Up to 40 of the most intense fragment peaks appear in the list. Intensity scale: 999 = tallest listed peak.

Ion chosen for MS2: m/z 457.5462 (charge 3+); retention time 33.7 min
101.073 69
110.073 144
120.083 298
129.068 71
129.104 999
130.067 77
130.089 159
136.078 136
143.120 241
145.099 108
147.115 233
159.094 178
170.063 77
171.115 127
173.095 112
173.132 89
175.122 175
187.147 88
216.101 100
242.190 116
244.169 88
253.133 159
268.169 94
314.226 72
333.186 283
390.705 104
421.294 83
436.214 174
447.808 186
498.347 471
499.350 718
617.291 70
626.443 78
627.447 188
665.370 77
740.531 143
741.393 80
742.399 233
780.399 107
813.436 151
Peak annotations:
147.115: y1 +K
665.370: y6
333.186: y6(2+)
780.399: y7 +N[+0.9840]
390.705: y7(2+)
129.104: y1-18
130.089: y1-17
436.214: p-64(3+)
101.073: imm Q
120.083: imm F
159.094: imm W
Best match: M[+15.9949]EQWN[+0.9840]GFKGEK 0.35 / MEQW[+15.9949]N[+0.9840]GFKGEK 0.20
The peaks do not settle the modification site.

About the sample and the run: Conditions of this sample: material: bacterial cells; medium: meat simulation medium; time: exponential growth phase. enzyme=trypsin. Mass spectrometer: Q Exactive HF-X. Fragmentation method: HCD.